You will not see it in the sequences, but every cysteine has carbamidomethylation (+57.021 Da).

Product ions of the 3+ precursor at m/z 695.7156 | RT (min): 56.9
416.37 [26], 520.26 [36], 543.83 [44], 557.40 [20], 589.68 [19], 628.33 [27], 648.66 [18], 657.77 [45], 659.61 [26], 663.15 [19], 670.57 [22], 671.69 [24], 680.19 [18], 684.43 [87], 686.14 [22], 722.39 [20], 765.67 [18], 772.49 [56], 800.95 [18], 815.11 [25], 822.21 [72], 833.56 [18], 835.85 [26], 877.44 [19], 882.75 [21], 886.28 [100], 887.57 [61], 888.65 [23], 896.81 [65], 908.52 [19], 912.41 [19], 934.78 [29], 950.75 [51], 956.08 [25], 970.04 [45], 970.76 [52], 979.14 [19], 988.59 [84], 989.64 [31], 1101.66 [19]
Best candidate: NAEKINKGEITDLNELGVK (prob. 99%)
Mods: none
Molecular formula: C89H153N25O32
Precursor error: +6.5 ppm
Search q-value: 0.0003
Precursor neutral mass: 2084.125 Da
Residues the ladder does not order: N1-A2, K7-E9, L13-E15, L16-V18
Ion assignments: 416.37 -> y4; 557.40 -> b15+++; 657.77 -> b12++ or y18+++; 670.57 -> b6; 765.67 -> y14++; 772.49 -> y7; 822.21 -> y15++; 835.85 -> b15++; 886.28 -> y16++; 887.57 -> y8; 888.65 -> y8 iso1; 950.75 -> y17++; 970.04 -> b18++; 988.59 -> y9; 989.64 -> y9 iso1; 1101.66 -> y10

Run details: Experimental condition: material: root nodule bacteroids. Proteolysis: trypsin. Spectra were recorded on LTQ Orbitrap using CID fragmentation. The fragment scans are low resolution (about ±0.5 m/z).